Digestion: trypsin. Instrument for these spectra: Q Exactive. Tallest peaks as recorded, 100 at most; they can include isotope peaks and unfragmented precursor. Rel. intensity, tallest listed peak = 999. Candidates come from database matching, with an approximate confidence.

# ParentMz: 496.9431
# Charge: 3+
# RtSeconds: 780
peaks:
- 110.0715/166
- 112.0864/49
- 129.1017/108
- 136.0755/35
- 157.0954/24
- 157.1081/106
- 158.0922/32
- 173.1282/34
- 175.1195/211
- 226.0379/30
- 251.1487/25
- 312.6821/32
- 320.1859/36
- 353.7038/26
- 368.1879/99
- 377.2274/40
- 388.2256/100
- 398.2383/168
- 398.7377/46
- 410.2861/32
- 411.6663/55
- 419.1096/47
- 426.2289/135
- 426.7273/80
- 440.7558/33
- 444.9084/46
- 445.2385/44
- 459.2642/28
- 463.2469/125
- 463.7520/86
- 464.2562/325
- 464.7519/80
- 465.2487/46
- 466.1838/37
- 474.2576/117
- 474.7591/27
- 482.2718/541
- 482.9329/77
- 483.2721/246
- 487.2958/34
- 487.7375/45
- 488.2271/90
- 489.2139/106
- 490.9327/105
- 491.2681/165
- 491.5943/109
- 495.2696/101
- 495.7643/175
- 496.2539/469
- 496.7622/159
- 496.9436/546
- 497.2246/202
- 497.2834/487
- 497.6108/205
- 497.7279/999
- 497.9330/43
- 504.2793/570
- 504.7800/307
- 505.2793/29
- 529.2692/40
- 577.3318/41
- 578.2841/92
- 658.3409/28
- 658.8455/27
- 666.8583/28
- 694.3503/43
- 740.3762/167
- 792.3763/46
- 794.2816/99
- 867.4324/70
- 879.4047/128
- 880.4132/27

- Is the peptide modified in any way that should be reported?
  The answer is no.

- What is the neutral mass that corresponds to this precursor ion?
  1487.807 Da; that is (m/z − 1.00728) times 3.

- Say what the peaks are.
  175.1195: y1 +R; 320.1859: y6++; 398.2383: y7++ +R; 504.2793: y9++ +PD; 666.8583: y12++ +LPD; 444.9084: y12+++; 482.2718: b4; 694.3503: b6 +PD; 474.2576: b8++ +RP; 157.1081: y1-H2O; 158.0922: y1-NH3; 495.2696: y9-H2O++; 658.3409: y12-NH3++; 464.2562: b4-H2O; 490.9327: prec-H2O+++; 491.2681: prec-NH3+++; 496.9436: prec+++; 112.0864: imm(R-NH3); 398.7377: y7++ 13C; 445.2385: y12+++ 13C; 474.7591: b8++ 13C; 483.2721: b4 13C; 504.7800: y9++ 13C; 505.2793: y9++ 13C2; 658.8455: y12-NH3++ 13C

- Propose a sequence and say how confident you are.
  {"RLPDPDRPRPGGR": "99%"}